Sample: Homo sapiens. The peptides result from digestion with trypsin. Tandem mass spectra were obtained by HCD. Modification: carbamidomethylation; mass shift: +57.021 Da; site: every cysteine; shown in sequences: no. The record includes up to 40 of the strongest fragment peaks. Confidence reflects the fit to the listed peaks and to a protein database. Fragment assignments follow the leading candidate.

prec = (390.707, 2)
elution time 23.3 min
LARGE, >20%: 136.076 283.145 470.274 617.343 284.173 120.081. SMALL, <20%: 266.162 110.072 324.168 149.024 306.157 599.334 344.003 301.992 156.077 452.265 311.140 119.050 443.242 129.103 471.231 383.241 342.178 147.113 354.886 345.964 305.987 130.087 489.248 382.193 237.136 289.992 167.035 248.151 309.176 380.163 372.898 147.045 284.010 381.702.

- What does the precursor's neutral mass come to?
  779.399 Da, obtained as 2 × (m/z − 1.00728).

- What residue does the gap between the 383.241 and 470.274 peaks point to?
  The interval measures 87.033 and matches serine (S), residue mass 87.032.

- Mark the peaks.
  136.076 → imm Y
283.145 → a2
470.274 → y4
617.343 → y5
284.173 → y2
120.081 → imm F
266.162 → y2-H2O
110.072 → imm H
324.168 → internal-SVH
306.157 → internal-SVH-H2O
599.334 → y5-H2O
452.265 → y4-H2O
311.140 → b2
129.103 → y1-H2O
383.241 → y3
147.113 → y1
130.087 → y1-NH3
382.193 → prec-NH3++
237.136 → internal-VH
309.176 → y5++
380.163 → b3-H2O
381.702 → prec-H2O++

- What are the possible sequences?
  YFSVHK
Certainty: 0.99

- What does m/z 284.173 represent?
  The peak at m/z 284.173 is the ion y2, which here means the last 2 residues (HK), charge 1+.